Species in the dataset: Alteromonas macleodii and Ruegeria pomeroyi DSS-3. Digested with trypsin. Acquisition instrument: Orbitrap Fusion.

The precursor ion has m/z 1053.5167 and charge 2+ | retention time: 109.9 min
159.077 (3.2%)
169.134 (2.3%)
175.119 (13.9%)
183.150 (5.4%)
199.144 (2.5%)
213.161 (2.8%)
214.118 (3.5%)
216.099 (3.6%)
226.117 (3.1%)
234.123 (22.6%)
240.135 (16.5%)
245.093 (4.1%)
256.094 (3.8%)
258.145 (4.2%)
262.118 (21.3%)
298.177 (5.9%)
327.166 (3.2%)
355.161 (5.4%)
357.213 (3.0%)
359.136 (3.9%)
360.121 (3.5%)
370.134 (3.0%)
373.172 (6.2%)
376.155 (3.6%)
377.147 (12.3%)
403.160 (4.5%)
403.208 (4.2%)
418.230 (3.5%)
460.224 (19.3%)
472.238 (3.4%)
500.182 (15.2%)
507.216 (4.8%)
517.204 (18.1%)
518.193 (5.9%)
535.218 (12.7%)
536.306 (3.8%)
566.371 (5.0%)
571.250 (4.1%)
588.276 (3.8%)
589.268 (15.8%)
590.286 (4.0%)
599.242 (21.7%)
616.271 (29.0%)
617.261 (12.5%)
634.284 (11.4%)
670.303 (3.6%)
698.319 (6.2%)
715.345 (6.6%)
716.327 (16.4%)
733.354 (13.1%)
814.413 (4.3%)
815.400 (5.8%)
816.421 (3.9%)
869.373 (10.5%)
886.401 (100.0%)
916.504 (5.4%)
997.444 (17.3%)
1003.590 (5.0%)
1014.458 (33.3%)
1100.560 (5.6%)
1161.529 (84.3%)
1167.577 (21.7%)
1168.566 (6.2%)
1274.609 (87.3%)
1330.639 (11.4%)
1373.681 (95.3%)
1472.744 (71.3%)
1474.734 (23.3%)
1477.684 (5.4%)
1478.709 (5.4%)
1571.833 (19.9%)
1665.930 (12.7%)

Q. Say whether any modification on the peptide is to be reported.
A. No, none to report.

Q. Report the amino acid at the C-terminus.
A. R = arginine.

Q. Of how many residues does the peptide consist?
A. 21 residues.

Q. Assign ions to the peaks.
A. 175.119 [y(1) +R], 403.208 [y(5)], 460.224 [y(6) +G], 589.268 [y(7) +E], 886.401 [y(10) +PAE], 1014.458 [y(11) +Q], 1161.529 [y(12) +F], 1274.609 [y(13) +I], 1373.681 [y(14) +V], 1472.744 [y(15) +V], 1571.833 [y(16) +V], 262.118 [b(2) +NF], 377.147 [b(3) +D], 535.218 [b(5) +GT], 634.284 [b(6) +V], 733.354 [b(7) +V], 571.250 [y(7)-H2O], 869.373 [y(10)-NH3], 997.444 [y(11)-NH3], 245.093 [b(2)-NH3], 359.136 [b(3)-H2O], 360.121 [b(3)-NH3], 517.204 [b(5)-H2O], 518.193 [b(5)-NH3], 616.271 [b(6)-H2O], 617.261 [b(6)-NH3], 715.345 [b(7)-H2O], 716.327 [b(7)-NH3], 814.413 [b(8)-H2O], 815.400 [b(8)-NH3], 234.123 [a(2)], 507.216 [a(5)], 159.077 [GT internal], 199.144 [VV internal], 213.161 [VI internal], 226.117 [QP internal], 240.135 [GTV-H2O internal], 258.145 [GTV internal], 357.213 [GTVV internal], 373.172 [DGTV internal]

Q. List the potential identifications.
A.
* NFDGTVVVIFQPAEEGGGGGR (high, 99%)

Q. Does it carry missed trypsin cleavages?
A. None were missed.

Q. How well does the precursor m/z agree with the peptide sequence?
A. The calculated m/z equals 1053.5162; accordingly, the error equals +0.5 ppm.

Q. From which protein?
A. Amidohydrolase family protein (SPO2808, Q5LPP0, Ruegeria pomeroyi), residues 125 to 145.

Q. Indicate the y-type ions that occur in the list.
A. y1, y5, y6, y7, y10, y11, y12, y13, y14, y15 and y16.